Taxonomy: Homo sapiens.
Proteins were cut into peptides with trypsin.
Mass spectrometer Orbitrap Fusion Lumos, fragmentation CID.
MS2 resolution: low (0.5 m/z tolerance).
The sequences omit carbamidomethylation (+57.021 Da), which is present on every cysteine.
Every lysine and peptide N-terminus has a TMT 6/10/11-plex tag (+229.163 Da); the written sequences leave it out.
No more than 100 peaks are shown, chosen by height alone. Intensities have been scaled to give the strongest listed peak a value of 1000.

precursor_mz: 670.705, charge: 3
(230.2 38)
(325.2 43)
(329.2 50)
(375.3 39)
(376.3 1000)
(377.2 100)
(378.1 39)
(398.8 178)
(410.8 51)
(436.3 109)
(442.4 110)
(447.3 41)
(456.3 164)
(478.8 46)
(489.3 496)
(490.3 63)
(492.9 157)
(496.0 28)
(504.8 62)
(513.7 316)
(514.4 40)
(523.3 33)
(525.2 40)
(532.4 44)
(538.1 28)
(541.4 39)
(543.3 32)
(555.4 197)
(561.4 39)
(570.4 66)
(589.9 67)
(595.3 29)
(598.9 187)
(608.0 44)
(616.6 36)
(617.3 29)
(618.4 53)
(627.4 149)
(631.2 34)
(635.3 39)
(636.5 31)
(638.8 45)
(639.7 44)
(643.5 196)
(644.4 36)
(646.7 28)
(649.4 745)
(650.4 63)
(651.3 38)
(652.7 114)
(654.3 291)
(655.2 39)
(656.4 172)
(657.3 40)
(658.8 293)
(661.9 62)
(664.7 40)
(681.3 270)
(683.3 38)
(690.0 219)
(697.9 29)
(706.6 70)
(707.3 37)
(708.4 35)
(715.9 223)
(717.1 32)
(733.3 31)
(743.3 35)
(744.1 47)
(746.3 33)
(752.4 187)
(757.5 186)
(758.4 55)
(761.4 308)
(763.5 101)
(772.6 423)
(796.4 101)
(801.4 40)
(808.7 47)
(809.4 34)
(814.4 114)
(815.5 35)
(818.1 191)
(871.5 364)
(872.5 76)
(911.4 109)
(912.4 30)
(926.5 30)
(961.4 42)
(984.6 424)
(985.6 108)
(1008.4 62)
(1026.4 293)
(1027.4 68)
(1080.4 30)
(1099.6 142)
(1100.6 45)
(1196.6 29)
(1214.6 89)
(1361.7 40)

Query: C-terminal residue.
K, lysine.

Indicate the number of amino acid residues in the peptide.
It has 14 residues.

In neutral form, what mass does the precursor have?
In daltons, 2009.093, from (m/z − 1.00728) × 3.

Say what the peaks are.
376.3 y1+, 649.4 y3+, 489.3 y2+, 984.6 b8+, 871.5 b7+, 513.7 y6++, 761.4 b12++, 1026.4 y6+, 681.3 b11++, 555.4 b3+, 818.1 b13++, 598.9 y8++ or b10-H2O++, 752.4 b12-H2O++, 757.5 b5+, 398.8 y4++, 656.4 b4+, 456.3 y5++, 492.9 b8++, 627.4 y9++, 1099.6 b9+, 814.4 b6+, 442.4 b2+, 436.3 b7++, 911.4 y5+, 985.6 b8+ iso1, 796.4 y4+, 377.2 y1+ iso1, 1214.6 b10+, 872.5 b7+ iso1, 1027.4 y6+ iso1, 570.4 y7++, 650.4 y3+ iso1, 490.3 y2+ iso1, 1008.4 y6-H2O+, 758.4 b5+ iso1, 329.2 b1+, 1100.6 b9+ iso1, 608.0 b10++, 657.3 b4+ iso1, 1361.7 b11+, 815.5 b6+ iso1, 912.4 y5+ iso1, 1196.6 y8+

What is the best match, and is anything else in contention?
  VILTTGGIDDM(+15.99)CLK (99%)

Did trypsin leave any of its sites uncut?
Zero missed sites.